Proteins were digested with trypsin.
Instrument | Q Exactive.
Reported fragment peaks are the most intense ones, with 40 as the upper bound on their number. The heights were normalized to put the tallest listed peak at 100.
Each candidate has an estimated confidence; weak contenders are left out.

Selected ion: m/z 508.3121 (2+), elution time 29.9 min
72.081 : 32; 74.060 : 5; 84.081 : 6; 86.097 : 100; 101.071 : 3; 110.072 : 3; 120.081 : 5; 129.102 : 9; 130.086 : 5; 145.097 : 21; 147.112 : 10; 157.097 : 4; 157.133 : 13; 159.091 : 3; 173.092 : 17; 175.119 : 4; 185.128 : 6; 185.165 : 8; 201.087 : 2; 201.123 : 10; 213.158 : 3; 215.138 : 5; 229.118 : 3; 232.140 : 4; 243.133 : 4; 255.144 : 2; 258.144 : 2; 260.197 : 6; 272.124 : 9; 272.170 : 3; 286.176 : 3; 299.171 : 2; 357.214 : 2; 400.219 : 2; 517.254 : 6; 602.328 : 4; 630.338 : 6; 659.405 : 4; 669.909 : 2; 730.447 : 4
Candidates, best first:
* TALATLNALK	near certain
Mods: none
Molecular formula: C45H82N12O14
Monoisotopic mass: 1014.6073 Da
Backbone bonds with an ion: 5 of 9
Observed mass: 1014.610 Da
Residues the ladder does not order: T1-A2, T5-A8
Annotated peaks:
147.112	y1
260.197	y2
659.405	y6
730.447	y7
173.092	b2
286.176	b3
357.214	b4
129.102	y1-H2O
130.086	y1-NH3
74.060	a1
145.097	a2
157.133	int. AL-CO
185.128	int. AL
215.138	int. TL
299.171	int. LNA
400.219	int. ATLN
84.081	K-NH3 immonium
86.097	L/I immonium